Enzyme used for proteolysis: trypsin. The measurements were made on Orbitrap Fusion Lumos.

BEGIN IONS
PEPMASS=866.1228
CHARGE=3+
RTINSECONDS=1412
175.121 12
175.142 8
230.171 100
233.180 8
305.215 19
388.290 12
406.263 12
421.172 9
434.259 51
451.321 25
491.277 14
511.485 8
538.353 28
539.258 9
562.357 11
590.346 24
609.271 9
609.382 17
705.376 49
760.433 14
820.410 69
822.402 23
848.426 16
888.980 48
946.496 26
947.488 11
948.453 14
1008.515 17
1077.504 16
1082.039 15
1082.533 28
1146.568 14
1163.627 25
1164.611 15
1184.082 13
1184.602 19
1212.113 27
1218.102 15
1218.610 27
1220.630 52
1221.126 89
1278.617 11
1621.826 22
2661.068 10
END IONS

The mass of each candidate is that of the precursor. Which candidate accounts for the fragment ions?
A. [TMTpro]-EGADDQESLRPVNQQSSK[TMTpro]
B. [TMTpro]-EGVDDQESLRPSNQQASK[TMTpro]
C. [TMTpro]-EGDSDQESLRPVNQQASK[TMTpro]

The answer is [TMTpro]-EGVDDQESLRPSNQQASK[TMTpro], option B.

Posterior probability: 0.99
Annotation: 305.215 -> intact tag; 406.263 -> a1; 434.259 -> b1; 451.321 -> y1; 491.277 -> b2; 538.353 -> y2; 562.357 -> a3; 590.346 -> b3; 609.382 -> y3; 705.376 -> b4; 760.433 -> y11^2; 820.410 -> b5; 888.980 -> y13^2; 946.496 -> y14^2; 948.453 -> b6; 1077.504 -> b7; 1082.039 -> y17^2; 1082.533 -> y17^2 iso1; 1163.627 -> y8